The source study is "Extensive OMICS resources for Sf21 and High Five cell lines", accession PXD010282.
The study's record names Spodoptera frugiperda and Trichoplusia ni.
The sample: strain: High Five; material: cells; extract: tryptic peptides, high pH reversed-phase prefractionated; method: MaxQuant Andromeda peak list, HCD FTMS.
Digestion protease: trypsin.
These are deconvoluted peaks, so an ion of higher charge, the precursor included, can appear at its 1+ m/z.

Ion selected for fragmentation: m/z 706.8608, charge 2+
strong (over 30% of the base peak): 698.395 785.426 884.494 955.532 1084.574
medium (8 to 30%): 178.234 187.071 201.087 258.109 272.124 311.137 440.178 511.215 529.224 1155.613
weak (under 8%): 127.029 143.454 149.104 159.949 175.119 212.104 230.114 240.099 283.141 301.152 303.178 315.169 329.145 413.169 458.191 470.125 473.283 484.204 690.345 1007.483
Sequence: EGAAEAVSPQAVQR
Assignment confidence: 0.99
Mods: none | Formula: C58H97N19O22 | Calculated monoisotopic mass: 1411.7056 Da | Error: +1.1 ppm | Backbone bonds with an ion: 10 of 13 | From protein: Kinesin-like protein Klp98A (LOC113504789, A0A7E5WQL2) | Species: Trichoplusia ni | Neutral mass: 1411.707 Da
Fragment assignments:
y1 175.119
y2 303.178
y4 473.283
y6 698.395
y7 785.426
y8 884.494
y9 955.532
y10 1084.574
y11 1155.613
b2 187.071
b3 258.109
b4 329.145
b5 458.191
b6 529.224
b3-H2O 240.099
b4-H2O 311.137
b5-H2O 440.178
b6-H2O 511.215
a3 230.114
a4 301.152
int(AE) 201.087
int(AAE) 272.124